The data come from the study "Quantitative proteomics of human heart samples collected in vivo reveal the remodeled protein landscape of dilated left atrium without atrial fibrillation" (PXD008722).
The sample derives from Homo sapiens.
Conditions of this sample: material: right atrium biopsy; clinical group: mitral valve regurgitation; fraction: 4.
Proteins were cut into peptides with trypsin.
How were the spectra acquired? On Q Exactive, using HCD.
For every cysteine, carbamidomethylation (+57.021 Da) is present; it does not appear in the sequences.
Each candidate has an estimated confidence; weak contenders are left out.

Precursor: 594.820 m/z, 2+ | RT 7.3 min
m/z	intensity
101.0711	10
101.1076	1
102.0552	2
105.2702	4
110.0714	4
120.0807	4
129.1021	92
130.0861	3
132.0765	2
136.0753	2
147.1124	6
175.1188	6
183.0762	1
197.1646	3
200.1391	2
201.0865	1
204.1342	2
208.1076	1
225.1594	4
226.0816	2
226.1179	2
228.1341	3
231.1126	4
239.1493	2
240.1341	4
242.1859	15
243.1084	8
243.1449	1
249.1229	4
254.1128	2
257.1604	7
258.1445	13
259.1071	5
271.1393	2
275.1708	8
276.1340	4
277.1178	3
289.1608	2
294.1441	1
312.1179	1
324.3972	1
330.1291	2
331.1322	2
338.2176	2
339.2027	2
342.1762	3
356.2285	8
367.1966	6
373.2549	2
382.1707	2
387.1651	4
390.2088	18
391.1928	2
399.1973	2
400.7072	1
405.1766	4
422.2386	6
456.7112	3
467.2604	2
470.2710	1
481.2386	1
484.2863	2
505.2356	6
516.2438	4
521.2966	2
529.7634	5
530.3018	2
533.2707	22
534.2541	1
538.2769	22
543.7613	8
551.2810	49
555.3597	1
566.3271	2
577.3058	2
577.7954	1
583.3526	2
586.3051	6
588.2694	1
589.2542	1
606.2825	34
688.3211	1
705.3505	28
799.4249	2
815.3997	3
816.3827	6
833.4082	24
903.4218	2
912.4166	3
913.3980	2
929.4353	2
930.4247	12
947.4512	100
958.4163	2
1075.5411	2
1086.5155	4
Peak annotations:
  101.0711 Q immonium
  101.1076 K immonium
  175.1188 y1
  200.1391 internal QV-CO
  225.1594 b2-NH3
  228.1341 internal QV
  242.1859 b2
  243.1084 internal NQ
  243.1449 internal KN
  289.1608 y2
  338.2176 b3-H2O
  339.2027 b3-NH3
  342.1762 internal NQV
  356.2285 b3
  390.2088 y3
  467.2604 b4-NH3
  470.2710 internal KNQV
  484.2863 b4
  505.2356 y4
  529.7634 y9-NH3 2+
  538.2769 y9 2+
  555.3597 a5
  566.3271 b5-NH3
  583.3526 b5
  586.3051 precursor-NH3 2+
  588.2694 y5-H2O
  589.2542 y5-NH3
  606.2825 y5
  688.3211 y6-NH3
  705.3505 y6
  799.4249 b7
  815.3997 y7-H2O
  816.3827 y7-NH3
  833.4082 y7
  929.4353 y8-H2O
  930.4247 y8-NH3
  947.4512 y8
  1075.5411 y9
Rank 1: LKNQVTDTNR
Est. probability: 0.99
Formula: C48H85N17O18
Calculated monoisotopic mass: 1187.6258 Da
Intensity explained: 51%
Bond coverage: 9 of 9
Source protein: Exocyst complex component 6B (EXOC6B, Q9Y2D4)
Location: 92-101
Species: Homo sapiens
Neutral mass: 1187.625 Da